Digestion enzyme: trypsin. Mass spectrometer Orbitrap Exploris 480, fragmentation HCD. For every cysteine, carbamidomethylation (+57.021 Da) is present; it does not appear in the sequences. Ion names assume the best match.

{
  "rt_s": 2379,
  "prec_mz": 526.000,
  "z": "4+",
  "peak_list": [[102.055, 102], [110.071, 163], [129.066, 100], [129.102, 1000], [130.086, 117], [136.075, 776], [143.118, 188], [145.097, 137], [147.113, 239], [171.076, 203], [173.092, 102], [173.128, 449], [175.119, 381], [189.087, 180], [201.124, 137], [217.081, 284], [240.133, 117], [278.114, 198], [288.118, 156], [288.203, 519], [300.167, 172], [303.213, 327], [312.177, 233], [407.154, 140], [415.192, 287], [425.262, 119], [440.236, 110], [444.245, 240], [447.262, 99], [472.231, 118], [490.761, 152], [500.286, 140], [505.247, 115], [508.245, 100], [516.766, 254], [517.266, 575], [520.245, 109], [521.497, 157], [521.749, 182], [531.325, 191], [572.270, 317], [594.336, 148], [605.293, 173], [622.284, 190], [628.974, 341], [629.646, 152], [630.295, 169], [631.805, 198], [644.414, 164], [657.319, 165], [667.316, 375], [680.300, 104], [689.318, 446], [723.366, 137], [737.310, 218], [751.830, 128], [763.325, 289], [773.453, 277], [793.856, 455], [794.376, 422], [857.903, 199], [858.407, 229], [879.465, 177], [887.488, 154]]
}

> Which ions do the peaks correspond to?
102.055 -> imm(E) | 110.071 -> imm(H) | 175.119 -> y1+ | 189.087 -> a2+ | 217.081 -> b2+ | 288.118 -> b3+ | 300.167 -> y5++ | 312.177 -> y2+ | 415.192 -> y10+++ | 425.262 -> y3+ | 521.497 -> parent-H2O++++ | 521.749 -> parent-NH3++++ | 572.270 -> y14+++ | 605.293 -> y15+++ | 622.284 -> y10++ | 628.974 -> y16+++ | 667.316 -> y17+++ | 737.310 -> y12++ | 751.830 -> b13++ | 793.856 -> y13++ | 857.903 -> y14++ | 858.407 -> b8+

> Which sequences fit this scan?
TDAVKLDDDREEDSSLHR
Confidence in the match: 99%
Next best: none found
Apparently also in the isolation window: YNEILDKR, charge 2, m/z 525.78; its peaks: 278.114 -> b2+ | 303.213 -> y2+ | 407.154 -> b3+ | 531.325 -> y4+ | 773.453 -> y6+ | 887.488 -> y7+